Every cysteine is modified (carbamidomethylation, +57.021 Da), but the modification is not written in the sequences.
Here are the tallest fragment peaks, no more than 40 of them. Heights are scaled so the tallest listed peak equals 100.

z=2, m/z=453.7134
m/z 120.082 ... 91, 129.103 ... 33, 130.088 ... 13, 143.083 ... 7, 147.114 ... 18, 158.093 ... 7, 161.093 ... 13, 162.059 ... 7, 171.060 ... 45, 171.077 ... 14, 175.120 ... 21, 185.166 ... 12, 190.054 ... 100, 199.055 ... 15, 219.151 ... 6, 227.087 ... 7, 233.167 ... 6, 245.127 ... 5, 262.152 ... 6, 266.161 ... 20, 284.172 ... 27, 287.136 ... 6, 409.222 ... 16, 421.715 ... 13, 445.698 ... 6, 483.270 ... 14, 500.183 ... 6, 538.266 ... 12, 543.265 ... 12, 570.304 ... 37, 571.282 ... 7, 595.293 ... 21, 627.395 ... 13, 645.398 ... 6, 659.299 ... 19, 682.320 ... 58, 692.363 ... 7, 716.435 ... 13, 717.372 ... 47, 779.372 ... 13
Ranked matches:
1. [+42.0106]-M[+15.9949]FSAQHK - confident
PTMs: acetylation on the N-terminus and oxidation on M1; Molecular formula: C39H59N11O12S; Monoisotopic mass: 905.4065 Da; Explained intensity: 53%; Bonds covered: 5 of 6; Organism: Arabidopsis thaliana; Measured neutral mass: 905.412 Da; Order taken from the database: A4-Q5
Peak assignments:
m/z 120.082 ... 91 imm. F, 129.103 ... 33 y1-18, 130.088 ... 13 y1-17, 143.083 ... 7 ?, 147.114 ... 18 y1, 158.093 ... 7 ?, 161.093 ... 13 ?, 162.059 ... 7 a1, 171.060 ... 45 ?, 171.077 ... 14 ?, 175.120 ... 21 ?, 185.166 ... 12 ?, 190.054 ... 100 b1, 199.055 ... 15 ?, 219.151 ... 6 ?, 227.087 ... 7 ?, 233.167 ... 6 ?, 245.127 ... 5 ?, 262.152 ... 6 ?, 266.161 ... 20 y2-18, 284.172 ... 27 y2, 287.136 ... 6 int SAQ, 409.222 ... 16 ?, 421.715 ... 13 precursor-64^2, 445.698 ... 6 ?, 483.270 ... 14 y4, 500.183 ... 6 ?, 538.266 ... 12 ?, 543.265 ... 12 ?, 570.304 ... 37 y5, 571.282 ... 7 ?, 595.293 ... 21 ?, 627.395 ... 13 ?, 645.398 ... 6 ?, 659.299 ... 19 ?, 682.320 ... 58 ?, 692.363 ... 7 ?, 716.435 ... 13 ?, 717.372 ... 47 y6, 779.372 ... 13 ?

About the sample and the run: The sample under study is from Arabidopsis thaliana. The sample: strain: Col-0; genotype: wild type; material: seedlings (cotyledons); treatment: lincomycin; time: 6 days after sowing; extract: soluble protein fraction. Digestion: trypsin. The data come from Q Exactive.